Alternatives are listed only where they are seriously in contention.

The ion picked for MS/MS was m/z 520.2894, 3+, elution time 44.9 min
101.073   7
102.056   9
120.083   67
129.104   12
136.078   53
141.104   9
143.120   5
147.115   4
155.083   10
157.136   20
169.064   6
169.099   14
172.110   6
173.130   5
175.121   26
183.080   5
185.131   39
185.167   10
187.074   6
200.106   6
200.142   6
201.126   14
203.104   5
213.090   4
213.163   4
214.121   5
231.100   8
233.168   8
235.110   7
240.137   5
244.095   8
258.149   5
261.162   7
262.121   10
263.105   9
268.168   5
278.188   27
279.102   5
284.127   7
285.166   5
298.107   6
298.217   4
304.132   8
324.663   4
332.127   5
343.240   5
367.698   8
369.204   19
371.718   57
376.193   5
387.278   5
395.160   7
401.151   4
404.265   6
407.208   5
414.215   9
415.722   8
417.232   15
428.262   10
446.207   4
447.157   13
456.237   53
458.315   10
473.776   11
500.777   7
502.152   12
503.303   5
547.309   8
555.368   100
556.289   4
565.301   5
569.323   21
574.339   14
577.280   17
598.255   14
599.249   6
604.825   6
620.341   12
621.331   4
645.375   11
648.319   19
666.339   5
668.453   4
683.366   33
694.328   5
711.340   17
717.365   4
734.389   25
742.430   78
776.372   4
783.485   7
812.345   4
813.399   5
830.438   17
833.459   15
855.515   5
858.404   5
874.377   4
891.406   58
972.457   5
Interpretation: RQEYAQDIPAVLR
Reliability: 99%
Mods: none
Molecular formula: C68H111N21O21
Calculated monoisotopic mass: 1557.8263 Da
Share of listed intensity explained: 28%
Explained peaks:
imm. Q	101.073
imm. E	102.056
imm. Y	136.078
y1+	175.121
int PAV	268.168
y5++	278.188
b5++	324.663
y3+	387.278
b3+	414.215
b7++	446.207
y4+	458.315
y5+	555.368
b4+	577.280
b5+	648.319
y6+	668.453
b6+	776.372
y7+	783.485
b7-NH3+	874.377
b7+	891.406
Another precursor seems to contribute: AIIPAAGLGTR, charge 2, m/z 520.32; its peaks: b2+ 185.131, b3+ 298.217, y5+ 503.303, y6+ 574.339, y7+ 645.375, y8+ 742.430, y9+ 855.515

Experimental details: Sample details: material: bacterial cells; medium: meat simulation medium; time: exponential growth phase. Digestion enzyme: trypsin. The measurements used Q Exactive HF-X as the mass spectrometer and HCD for fragmentation.